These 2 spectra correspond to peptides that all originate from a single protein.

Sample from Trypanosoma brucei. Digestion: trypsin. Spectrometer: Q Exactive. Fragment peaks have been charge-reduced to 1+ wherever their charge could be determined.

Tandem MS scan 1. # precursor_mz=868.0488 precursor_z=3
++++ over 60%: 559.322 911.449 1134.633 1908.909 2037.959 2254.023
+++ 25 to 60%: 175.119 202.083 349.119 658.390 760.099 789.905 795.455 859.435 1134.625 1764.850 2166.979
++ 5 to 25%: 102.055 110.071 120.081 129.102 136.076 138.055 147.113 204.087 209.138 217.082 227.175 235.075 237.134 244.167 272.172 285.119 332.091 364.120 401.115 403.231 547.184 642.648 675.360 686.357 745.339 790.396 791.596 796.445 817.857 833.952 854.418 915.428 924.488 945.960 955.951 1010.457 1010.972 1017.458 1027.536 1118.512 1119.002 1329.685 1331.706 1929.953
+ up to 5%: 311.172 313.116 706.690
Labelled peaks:
175.119  y1
403.231  y3
559.322  y5
658.390  y6
795.455  y7
924.488  y8
1134.625  y10
675.360  y12^2
789.905  y15^2
854.418  y16^2
1764.850  y17
911.449  y18^2
1908.909  y19
2037.959  y20
2166.979  y21
2254.023  y22
202.083  b2
349.119  b3
1331.706  y12-18
945.960  y19-18^2
1010.457  y20-18^2
1010.972  y20-17^2
1118.512  y22-18^2
1119.002  y22-17^2
285.119  b3-64
332.091  b3-17
547.184  b5-18
209.138  int. HV-28
217.082  int. SE
235.075  int. M(+15.99)S
237.134  int. HV
364.120  int. M(+15.99)SE
102.055  imm(E)
110.071  imm(H)
First choice: SNM(+15.99)SEESGGEGGDTNPLEHVGVVER 99%

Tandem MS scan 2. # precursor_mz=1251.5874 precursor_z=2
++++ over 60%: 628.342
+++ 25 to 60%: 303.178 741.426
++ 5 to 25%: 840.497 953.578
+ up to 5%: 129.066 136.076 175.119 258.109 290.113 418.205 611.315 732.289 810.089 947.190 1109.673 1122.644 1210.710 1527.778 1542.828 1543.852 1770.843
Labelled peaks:
175.119  y1
303.178  y2
418.205  y3
628.342  y5
741.426  y6
840.497  y7
953.578  y8
1109.673  y10
1210.710  y11
129.066  b2
258.109  b3
732.289  b7
611.315  y5-17
First choice: GAEMDDLGGESDDTGVLVIPLDQR 99%

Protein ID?
Sodium stibogluconate resistance protein (Tb07.27E10.660, Q57ZF5).

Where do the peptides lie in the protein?
GAEMDDLGGESDDTGVLVIPLDQR (95-118), SNMSEESGGEGGDTNPLEHVGVVER (169-193).

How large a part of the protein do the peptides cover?
Sequence coverage: 49/498 residues, 10%.